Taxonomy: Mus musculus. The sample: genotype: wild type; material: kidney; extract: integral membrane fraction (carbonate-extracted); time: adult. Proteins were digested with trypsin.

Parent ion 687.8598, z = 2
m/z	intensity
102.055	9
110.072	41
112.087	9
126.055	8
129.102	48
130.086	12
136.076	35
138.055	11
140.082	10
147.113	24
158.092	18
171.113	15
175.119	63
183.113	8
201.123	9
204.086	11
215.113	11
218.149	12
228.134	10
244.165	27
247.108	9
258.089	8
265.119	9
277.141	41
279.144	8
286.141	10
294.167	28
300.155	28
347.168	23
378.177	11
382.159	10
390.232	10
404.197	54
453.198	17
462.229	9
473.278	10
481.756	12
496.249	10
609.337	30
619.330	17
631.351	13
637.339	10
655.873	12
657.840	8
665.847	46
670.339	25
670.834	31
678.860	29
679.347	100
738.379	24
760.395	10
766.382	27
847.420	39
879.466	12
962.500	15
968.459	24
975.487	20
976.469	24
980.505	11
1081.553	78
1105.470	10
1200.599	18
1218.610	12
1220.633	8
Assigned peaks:
y1: 175.119
y4: 496.249
y5: 609.337
y6: 738.379
y8: 968.459
y9: 1081.553
y10++: 619.330
b2: 294.167
b5: 637.339
b6: 766.382
b7: 879.466
b8: 980.505
b10: 1200.599
y1-NH3: 158.092
y2-NH3: 215.113
y3-NH3: 378.177
y10-NH3: 1220.633
b2-NH3: 277.141
b8-H2O: 962.500
b8-H2O++: 481.756
precursor-H2O++: 678.860
precursor-NH3++: 679.347
int(TY-H2O): 247.108
int(TY): 265.119
imm. E: 102.055
imm. H: 110.072
imm. R-NH3: 112.087
imm. Y: 136.076
First choice: HRLTEEITYGR
Probability: 99%
Elemental formula: C59H95N19O19; Calculated mass: 1373.7052 Da; Mass error: -0.1 ppm; Share of listed intensity explained: 52%; Bond coverage: 8 of 10; Order not fixed by the main ion series: T4-E5, Y9-G10